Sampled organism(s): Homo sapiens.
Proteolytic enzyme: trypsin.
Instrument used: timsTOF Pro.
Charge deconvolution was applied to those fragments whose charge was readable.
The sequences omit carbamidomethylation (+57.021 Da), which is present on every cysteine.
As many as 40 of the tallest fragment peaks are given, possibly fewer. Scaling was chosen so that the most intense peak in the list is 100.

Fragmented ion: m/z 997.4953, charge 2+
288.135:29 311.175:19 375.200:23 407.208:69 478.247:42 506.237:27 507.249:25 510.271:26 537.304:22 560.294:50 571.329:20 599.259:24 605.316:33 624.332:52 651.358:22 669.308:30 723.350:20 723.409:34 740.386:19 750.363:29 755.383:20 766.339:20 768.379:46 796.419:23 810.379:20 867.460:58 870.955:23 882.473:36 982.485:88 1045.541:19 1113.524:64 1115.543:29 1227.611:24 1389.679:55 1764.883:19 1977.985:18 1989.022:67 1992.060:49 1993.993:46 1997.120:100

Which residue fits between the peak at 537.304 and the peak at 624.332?
Spacing 87.028 -> serine (S), residue mass 87.032.

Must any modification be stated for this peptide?
Negative.

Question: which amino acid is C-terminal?
K, that is, lysine.

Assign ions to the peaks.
[(537.304, "y4"), (624.332, "y5 +S"), (723.409, "y6 +V"), (867.460, "y8 +GS"), (982.485, "y9 +D"), (1113.524, "y10 +M"), (1389.679, "y12 +YL"), (288.135, "b3 +VMG"), (605.316, "b6 +FGL"), (768.379, "b7 +Y"), (750.363, "b7-H2O"), (740.386, "a7"), (1993.993, "parent")]

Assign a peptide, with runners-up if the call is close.
VMGFGLYLMDGSVSNIYK
Probability: 0.99

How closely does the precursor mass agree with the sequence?
Taking 997.4917 as the calculated m/z, the error equals +3.6 ppm.

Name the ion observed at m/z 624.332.
The ion observed at m/z 624.332 is y5. It represents the last 5 residues (SNIYK), charge 1+.

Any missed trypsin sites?
It has none.

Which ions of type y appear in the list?
y4, y5, y6, y8, y9, y10 and y12.